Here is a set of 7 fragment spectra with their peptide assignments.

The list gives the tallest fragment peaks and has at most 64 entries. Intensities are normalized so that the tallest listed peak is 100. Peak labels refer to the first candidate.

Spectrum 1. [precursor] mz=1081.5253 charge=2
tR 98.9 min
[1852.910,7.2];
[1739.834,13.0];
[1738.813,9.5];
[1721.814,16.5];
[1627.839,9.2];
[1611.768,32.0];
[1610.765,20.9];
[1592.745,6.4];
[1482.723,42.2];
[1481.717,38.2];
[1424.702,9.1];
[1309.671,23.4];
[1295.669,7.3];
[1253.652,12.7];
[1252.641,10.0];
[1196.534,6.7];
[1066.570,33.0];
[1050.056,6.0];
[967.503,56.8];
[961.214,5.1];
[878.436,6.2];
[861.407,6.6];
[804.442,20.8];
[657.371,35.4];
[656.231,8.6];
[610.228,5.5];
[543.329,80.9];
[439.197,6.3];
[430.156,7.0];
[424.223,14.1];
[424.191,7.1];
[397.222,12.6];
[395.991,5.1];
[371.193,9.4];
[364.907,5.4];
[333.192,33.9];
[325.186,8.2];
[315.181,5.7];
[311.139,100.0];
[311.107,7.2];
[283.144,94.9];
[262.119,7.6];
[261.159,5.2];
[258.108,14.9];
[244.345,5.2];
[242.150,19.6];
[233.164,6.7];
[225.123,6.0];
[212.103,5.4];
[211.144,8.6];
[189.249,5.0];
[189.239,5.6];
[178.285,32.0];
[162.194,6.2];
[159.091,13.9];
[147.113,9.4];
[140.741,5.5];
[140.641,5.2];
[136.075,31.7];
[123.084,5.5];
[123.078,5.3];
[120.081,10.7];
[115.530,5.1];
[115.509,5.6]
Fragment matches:
y(1) 147.113
y(2) 333.192
y(4) 543.329
y(5) 657.371
y(6) 804.442
y(7) 967.503
y(8) 1066.570
y(9) 1252.641
y(10) 1309.671
y(11) 1424.702
y(12) 1481.717
y(13) 1610.765
y(14) 1738.813
b(2) 311.139
b(3) 424.223
y(2)-H2O 315.181
y(13)-H2O 1592.745
y(14)-NH3++ 861.407
a(2) 283.144
PL internal 211.144
NP internal 212.103
FI-CO internal 233.164
IQ internal 242.150
QE internal 258.108
FI internal 261.159
FN internal 262.119
NPL internal 325.186
IQE internal 371.193
PLW internal 397.222
QEGD internal 430.156
immonium F 120.081
immonium Y 136.075
immonium W 159.091
y(9) isotope 1253.652
y(12) isotope 1482.723
y(13) isotope 1611.768
Assignment: YFIQEGDGWVYFNPLWK (0.99)
Mods: none; Measured neutral mass: 2161.036 Da

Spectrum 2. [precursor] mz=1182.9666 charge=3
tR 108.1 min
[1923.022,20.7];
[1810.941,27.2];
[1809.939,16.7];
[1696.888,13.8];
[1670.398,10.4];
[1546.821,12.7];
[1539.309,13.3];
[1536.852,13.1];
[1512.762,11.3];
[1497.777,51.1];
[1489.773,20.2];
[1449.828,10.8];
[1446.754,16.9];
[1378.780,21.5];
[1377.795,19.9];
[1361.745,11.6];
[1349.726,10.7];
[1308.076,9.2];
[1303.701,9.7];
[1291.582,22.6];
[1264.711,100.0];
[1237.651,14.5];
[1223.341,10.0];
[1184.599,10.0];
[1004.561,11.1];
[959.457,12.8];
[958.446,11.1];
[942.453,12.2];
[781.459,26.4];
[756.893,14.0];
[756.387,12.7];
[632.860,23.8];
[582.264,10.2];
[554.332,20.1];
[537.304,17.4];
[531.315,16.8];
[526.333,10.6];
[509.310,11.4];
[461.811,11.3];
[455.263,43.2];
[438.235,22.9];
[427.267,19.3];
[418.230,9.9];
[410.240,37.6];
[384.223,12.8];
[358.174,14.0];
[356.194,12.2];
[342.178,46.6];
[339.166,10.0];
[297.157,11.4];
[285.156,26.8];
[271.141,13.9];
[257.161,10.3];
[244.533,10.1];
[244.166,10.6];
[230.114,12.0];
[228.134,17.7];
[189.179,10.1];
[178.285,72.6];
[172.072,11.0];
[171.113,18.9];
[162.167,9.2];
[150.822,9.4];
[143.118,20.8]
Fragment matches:
y(2) 244.166
y(4) 418.230
y(5) 531.315
y(7) 781.459
y(11) 1264.711
y(11)++ 632.860
y(12) 1377.795
y(16) 1809.939
y(17) 1923.022
y(26)++ 1446.754
y(28)++ 1546.821
b(2) 171.113
b(3) 228.134
b(4) 342.178
b(5) 455.263
b(6) 554.332
b(10) 942.453
b(5)-NH3 438.235
b(6)-NH3 537.304
a(2) 143.118
a(5) 427.267
a(6) 526.333
GN internal 172.072
QT internal 230.114
VGN internal 271.141
GNI internal 285.156
QTQ internal 358.174
VGNI internal 384.223
y(16) isotope 1810.941
Assignment: AVGNIVTGDDIQTQVILNC[Carbamidomethyl]SALPC[Carbamidomethyl]LLHLLSSPK (0.90)
Mods: carbamidomethylation on C19 and carbamidomethylation on C24; Measured neutral mass: 3545.878 Da

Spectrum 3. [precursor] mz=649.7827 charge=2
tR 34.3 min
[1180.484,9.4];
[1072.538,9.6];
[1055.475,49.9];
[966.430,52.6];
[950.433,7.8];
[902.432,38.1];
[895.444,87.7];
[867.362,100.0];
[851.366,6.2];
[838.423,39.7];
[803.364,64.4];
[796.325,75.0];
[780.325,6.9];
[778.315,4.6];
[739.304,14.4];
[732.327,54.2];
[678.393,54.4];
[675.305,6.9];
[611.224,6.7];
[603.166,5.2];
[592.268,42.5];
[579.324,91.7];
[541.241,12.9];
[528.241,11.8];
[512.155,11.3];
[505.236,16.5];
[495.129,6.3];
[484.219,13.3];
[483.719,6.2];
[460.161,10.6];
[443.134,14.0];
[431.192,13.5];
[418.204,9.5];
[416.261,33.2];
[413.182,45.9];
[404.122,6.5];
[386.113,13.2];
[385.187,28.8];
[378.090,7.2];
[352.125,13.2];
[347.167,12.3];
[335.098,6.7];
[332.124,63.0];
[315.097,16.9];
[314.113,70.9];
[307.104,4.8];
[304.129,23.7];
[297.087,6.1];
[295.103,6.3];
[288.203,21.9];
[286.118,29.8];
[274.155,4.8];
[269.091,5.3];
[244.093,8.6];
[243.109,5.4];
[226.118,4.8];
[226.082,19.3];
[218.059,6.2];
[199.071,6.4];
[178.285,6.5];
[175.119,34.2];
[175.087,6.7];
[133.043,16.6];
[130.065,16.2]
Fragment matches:
y(1) 175.119
y(2) 288.203
y(3) 416.261
y(4) 579.324
y(5) 678.393
y(6) 838.423
y(7) 895.444
y(8) 1055.475
y(8)++ 528.241
b(2) 244.093
b(3) 404.122
b(2)-H2O 226.082
b(3)-H2O 386.113
b(4)-H2O 443.134
b(5)-H2O 603.166
C[Carbamidomethyl]GC[Carbamidomethyl] internal 378.090
immonium C(cam) 133.043
Assignment: ENC[Carbamidomethyl]GC[Carbamidomethyl]VYQLR (0.99)
Mods: carbamidomethylation on C3 and carbamidomethylation on C5; Measured neutral mass: 1297.551 Da

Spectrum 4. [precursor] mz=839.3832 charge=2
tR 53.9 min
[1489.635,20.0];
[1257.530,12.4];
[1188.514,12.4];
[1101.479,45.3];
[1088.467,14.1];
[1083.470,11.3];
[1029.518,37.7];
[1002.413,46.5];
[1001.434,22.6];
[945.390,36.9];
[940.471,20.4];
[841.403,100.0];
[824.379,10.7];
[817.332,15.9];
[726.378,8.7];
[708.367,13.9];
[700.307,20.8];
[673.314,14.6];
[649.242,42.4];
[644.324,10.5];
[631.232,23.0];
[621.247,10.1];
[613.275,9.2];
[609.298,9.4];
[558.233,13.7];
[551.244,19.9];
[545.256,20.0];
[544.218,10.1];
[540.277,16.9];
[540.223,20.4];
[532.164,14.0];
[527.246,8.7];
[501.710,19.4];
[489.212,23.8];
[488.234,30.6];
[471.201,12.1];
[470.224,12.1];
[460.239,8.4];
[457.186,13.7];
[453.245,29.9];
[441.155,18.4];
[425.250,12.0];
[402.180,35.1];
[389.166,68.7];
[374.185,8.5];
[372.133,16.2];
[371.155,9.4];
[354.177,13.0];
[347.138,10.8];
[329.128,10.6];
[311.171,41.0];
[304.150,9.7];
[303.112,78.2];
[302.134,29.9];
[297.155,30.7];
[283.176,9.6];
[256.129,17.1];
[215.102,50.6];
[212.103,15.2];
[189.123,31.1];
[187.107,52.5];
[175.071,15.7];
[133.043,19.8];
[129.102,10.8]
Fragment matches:
y(2) 189.123
y(3) 304.150
y(11) 1029.518
b(3) 303.112
b(4) 402.180
b(5) 489.212
b(6) 649.242
b(8) 817.332
b(9) 945.390
b(10) 1002.413
b(11) 1101.479
b(12) 1188.514
b(15) 1489.635
b(5)-H2O 471.201
b(6)-H2O 631.232
b(11)-H2O 1083.470
b(13)-H2O 1257.530
a(4) 374.185
a(6) 621.247
PAQ internal 297.155
SVD internal 302.134
C[Carbamidomethyl]PA internal 329.128
C[Carbamidomethyl]VS internal 347.138
PAQG internal 354.177
SSVD internal 389.166
PAQGV internal 453.245
C[Carbamidomethyl]PAQ internal 457.186
PAQGVS internal 540.277
immonium C(cam) 133.043
Assignment: AAC[Carbamidomethyl]VSC[Carbamidomethyl]PAQGVSSVDVA (0.99)
Mods: carbamidomethylation on C3 and carbamidomethylation on C6; Measured neutral mass: 1676.752 Da

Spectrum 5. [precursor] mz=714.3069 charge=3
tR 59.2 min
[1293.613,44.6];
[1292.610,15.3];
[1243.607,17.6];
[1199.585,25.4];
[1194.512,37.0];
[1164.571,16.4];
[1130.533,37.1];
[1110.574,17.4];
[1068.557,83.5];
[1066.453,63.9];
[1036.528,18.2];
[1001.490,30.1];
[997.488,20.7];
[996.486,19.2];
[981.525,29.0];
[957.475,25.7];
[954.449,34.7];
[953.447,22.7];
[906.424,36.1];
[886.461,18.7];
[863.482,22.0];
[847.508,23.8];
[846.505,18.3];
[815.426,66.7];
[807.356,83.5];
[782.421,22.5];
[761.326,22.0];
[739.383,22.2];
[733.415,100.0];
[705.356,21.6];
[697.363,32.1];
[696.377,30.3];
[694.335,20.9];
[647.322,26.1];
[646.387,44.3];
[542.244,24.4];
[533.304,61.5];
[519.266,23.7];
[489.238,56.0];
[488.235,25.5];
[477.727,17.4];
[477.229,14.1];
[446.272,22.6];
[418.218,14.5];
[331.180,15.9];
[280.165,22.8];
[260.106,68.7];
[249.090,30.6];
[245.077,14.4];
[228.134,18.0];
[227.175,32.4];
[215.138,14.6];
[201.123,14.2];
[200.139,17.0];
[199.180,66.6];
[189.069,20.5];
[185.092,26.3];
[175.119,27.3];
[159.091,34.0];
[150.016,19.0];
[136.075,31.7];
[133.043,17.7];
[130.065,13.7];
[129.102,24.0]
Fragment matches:
y(1) 175.119
y(3) 418.218
y(4) 519.266
y(5) 647.322
y(6) 807.356
y(7) 906.424
y(8) 1066.453
y(9) 1194.512
b(7) 761.326
b(5)-H2O 542.244
a(1) 133.043
immonium W 159.091
Assignment: C[Carbamidomethyl]TLGQNSWQC[Carbamidomethyl]VC[Carbamidomethyl]QTGWR (0.99)
Mods: carbamidomethylation on C1, carbamidomethylation on C10 and carbamidomethylation on C12; Measured neutral mass: 2139.899 Da

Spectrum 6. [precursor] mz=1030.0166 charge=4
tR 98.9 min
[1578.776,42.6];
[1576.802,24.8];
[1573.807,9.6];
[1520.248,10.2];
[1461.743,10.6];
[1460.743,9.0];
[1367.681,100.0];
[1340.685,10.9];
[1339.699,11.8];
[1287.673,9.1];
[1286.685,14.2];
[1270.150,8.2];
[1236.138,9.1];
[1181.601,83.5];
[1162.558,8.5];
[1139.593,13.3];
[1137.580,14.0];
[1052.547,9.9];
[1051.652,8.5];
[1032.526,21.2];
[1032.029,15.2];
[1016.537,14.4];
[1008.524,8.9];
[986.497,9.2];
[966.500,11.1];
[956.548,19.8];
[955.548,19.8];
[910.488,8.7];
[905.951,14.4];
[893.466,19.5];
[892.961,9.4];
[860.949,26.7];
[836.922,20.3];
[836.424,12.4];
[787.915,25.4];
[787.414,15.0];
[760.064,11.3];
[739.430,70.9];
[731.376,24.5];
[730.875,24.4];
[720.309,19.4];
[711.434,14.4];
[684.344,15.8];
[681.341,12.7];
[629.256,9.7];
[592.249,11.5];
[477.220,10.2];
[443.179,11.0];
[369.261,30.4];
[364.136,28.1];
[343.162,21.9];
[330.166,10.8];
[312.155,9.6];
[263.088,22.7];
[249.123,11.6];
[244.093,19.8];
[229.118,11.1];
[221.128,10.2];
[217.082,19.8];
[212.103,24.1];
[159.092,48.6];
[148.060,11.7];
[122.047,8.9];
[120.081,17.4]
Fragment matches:
y(1) 148.060
y(2) 263.088
y(3) 364.136
y(4) 477.220
y(5) 592.249
y(6) 720.309
b(3) 369.261
b(6) 739.430
b(10) 1181.601
b(11) 1367.681
b(11)++ 684.344
b(13) 1578.776
b(2)-NH3++ 120.081
a(6) 711.434
PN internal 212.103
SE internal 217.082
EV internal 229.118
QD internal 244.093
TEV-H2O internal 312.155
TEV internal 330.166
VQD internal 343.162
PSEE internal 443.179
PSEEW internal 629.256
immonium W 159.092
Assignment: RVLPC[Carbamidomethyl]IPSEEWPNPPTLQEAGLSHTEVLFVQDLTDE (0.90)
Mods: carbamidomethylation on C5; Measured neutral mass: 4116.037 Da

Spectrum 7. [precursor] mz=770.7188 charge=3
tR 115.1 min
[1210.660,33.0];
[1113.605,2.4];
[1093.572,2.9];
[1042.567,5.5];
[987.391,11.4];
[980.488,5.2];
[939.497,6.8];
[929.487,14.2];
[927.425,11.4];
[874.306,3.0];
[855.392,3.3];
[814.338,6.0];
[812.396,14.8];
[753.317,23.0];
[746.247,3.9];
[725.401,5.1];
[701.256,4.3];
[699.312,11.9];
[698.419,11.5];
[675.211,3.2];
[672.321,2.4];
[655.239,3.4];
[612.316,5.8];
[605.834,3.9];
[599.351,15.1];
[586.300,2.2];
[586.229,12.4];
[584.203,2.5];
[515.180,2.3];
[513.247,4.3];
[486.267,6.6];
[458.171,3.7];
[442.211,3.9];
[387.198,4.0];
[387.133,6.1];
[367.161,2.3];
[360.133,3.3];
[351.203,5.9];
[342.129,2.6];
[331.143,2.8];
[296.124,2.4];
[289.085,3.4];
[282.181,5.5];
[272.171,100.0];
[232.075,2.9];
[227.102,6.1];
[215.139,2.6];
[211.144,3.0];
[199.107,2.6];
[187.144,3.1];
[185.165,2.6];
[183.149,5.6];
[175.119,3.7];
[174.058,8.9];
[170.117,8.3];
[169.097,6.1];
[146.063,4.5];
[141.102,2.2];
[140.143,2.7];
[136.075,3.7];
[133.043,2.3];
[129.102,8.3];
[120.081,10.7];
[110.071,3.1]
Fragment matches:
y(1) 175.119
y(2) 272.171
y(3) 387.198
y(4) 486.267
y(5) 599.351
y(6) 698.419
y(8) 929.487
y(9) 1042.567
y(10) 1113.605
y(11) 1210.660
y(11)++ 605.834
b(1) 174.058
b(2) 289.085
b(4) 515.180
b(5) 675.211
b(6) 746.247
b(7) 874.306
b(8) 987.391
a(1) 146.063
PA-CO internal 141.102
PA internal 169.097
LP-CO internal 183.149
PE-CO internal 199.107
LP internal 211.144
PE internal 227.102
C[Carbamidomethyl]A internal 232.075
LPA internal 282.181
C[Carbamidomethyl]AV internal 331.143
DPE internal 342.129
C[Carbamidomethyl]AQ internal 360.133
PEC[Carbamidomethyl] internal 387.133
PALC[Carbamidomethyl] internal 442.211
PEC[Carbamidomethyl]A internal 458.171
PALC[Carbamidomethyl]A internal 513.247
PEC[Carbamidomethyl]AQ internal 586.229
PALC[Carbamidomethyl]AV internal 612.316
PEC[Carbamidomethyl]AQL internal 699.312
immonium C(cam) 133.043
Assignment: [Acetyl]-MDPEC[Carbamidomethyl]AQLLPALC[Carbamidomethyl]AVLVDPR (0.90)
Mods: acetylation on the N-terminus, carbamidomethylation on C5 and carbamidomethylation on C13; Measured neutral mass: 2309.135 Da

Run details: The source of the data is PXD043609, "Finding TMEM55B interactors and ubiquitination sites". Sample species: Homo sapiens. The study asks how the lysosomal protein TMEM55B coordinates cellular responses to oxidative stress. GFP-tagged TMEM55B (wild type or the PPXY-motif mutant P66A) was immunoprecipitated from U2OS cells treated with or without sodium arsenite, and the interactors and ubiquitination sites of TMEM55B were identified by mass spectrometry. The sample: strain: U2OS; material: cells; genotype: overexpression of TMEM55B-GFP; extract: GFP immunoprecipitation, gel bands. The peptides result from digestion with trypsin. Fragment spectra were generated by HCD and measured on Orbitrap Fusion Lumos.